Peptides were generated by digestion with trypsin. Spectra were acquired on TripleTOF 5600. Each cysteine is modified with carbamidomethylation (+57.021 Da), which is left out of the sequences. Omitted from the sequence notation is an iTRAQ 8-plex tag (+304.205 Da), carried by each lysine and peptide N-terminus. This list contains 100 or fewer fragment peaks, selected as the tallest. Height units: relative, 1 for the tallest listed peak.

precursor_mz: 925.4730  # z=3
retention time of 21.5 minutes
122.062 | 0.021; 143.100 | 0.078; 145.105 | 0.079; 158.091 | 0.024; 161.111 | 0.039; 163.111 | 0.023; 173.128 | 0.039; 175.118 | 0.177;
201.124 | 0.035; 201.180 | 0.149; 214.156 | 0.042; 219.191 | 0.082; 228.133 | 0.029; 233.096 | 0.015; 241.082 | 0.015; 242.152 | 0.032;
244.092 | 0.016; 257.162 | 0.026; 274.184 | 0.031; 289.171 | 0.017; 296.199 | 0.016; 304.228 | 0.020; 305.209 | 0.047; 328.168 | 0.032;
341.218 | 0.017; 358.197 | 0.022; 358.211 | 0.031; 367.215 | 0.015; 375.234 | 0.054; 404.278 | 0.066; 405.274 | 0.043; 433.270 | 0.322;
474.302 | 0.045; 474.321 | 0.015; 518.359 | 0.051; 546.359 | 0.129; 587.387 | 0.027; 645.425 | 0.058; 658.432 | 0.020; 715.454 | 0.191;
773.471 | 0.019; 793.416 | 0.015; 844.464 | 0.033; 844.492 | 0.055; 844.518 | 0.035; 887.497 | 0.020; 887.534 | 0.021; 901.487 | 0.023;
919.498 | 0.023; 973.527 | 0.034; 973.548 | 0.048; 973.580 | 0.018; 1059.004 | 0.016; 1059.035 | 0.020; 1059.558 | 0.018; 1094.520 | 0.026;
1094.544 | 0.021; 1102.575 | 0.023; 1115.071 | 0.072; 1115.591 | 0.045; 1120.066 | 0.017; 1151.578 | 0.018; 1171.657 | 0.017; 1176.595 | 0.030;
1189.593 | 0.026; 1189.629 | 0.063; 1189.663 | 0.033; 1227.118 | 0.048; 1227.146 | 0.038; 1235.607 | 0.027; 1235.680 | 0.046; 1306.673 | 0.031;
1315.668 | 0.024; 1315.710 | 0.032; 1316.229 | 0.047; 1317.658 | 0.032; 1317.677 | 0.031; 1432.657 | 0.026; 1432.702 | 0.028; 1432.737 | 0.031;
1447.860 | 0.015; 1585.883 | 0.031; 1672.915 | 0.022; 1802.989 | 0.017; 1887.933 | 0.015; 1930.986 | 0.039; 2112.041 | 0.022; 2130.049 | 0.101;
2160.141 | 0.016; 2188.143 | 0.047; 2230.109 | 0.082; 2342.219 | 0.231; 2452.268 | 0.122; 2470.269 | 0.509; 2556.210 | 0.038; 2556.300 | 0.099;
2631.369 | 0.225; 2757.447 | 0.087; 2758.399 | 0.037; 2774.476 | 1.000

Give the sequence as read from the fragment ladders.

Precursor m/z = 925.4730, charge = 3+, neutral mass = 2773.397 Da.

y ions read from the C-terminal end; the starting point is water plus a proton (19.018):
y1 175.118: +156.100 = R
y2 274.184: +99.066 = V
y3 375.234: +101.050 = T
y4 474.302: +99.068 = V
y5 587.387: +113.085 = L/I
y6 658.432: +71.045 = A
y7 715.454: +57.022 = G
y8 844.492: +129.038 = E
y9 973.527: +129.035 = E
y10 1102.575: +129.048 = E
y11 1189.593: +87.018 = S
y(n) 1887.933: +698.340 = an open gap
y(n) 2130.049: +242.116 = maybe E + L/I, or N + Q; order not shown
y(n) 2342.219: +212.170 = maybe L/I + V; order not shown
What is left from the last y ion to MH+: 432.19 = Q with the terminal +304.21

b fragments, read from the N-terminus, starting with one proton (1.007):
b1 433.270: +432.263 = Q with the terminal +304.21
b2 546.359: +113.089 = L/I
b3 645.425: +99.066 = V
b4 773.471: +128.046 = Q
b5 887.534: +114.063 = N
b(n) 1585.883: +698.349 = an open gap
b(n) 1672.915: +87.032 = S
b(n) 1930.986: +258.071 = a gap consistent with E + E

Sequence with mass gaps: QLVQN[gap 698.349]SEEEGALVTVR. L stands for leucine or isoleucine, which have the same mass.

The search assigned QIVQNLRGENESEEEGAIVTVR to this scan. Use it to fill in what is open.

LRGENE accounts for the 698.349 gap (calc. 698.335).
The peptide's calculated mass is 2773.451 Da.

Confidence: confident, 99%
Fragment annotation: {"y1": 175.118, "y2": 274.184, "y3": 375.234, "y4": 474.302, "y5": 587.387, "y6": 658.432, "y7": 715.454, "y8": 844.492, "y9": 973.527, "y10": 1102.575, "y11": 1189.593, "y13": 1432.702, "y17": 1887.933, "y19": 2130.049, "y20++": 1115.071, "y21": 2342.219, "b1": 433.270, "b2": 546.359, "b3": 645.425, "b4": 773.471, "b5": 887.534, "b11": 1585.883, "b12": 1672.915, "b13++": 901.487, "b14": 1930.986, "b16++": 1059.035, "b17++": 1094.544, "y1-NH3": 158.091, "y2-NH3": 257.162, "y3-NH3": 358.211, "y19-H2O": 2112.041, "a1": 405.274, "a2": 518.359, "parent-H2O+++": 919.498, "parent": 2774.476, "internal GAI": 242.152, "internal IVQ": 341.218}